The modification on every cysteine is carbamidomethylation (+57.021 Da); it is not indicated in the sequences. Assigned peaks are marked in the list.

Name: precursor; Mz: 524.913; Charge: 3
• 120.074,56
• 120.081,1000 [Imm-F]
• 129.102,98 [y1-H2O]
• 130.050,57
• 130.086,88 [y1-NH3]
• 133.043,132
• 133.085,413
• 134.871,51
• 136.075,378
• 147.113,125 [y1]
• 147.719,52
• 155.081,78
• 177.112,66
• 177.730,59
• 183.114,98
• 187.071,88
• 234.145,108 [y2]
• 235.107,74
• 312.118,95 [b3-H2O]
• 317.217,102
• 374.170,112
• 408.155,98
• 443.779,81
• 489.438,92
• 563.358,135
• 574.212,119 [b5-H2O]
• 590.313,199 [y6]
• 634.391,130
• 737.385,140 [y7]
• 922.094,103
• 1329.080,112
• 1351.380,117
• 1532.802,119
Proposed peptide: EAEFDIMFGEGISK
Certainty: strong, 90%
Mods: none
Monoisotopic mass: 1571.7178 Da
Backbone bonds with an ion: 4 of 13
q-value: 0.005
Taxon: Helicobacter pylori

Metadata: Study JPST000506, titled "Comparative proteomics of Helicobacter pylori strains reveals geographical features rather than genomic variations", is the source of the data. Experimental condition: organism: Helicobacter pylori. For digestion, trypsin was used.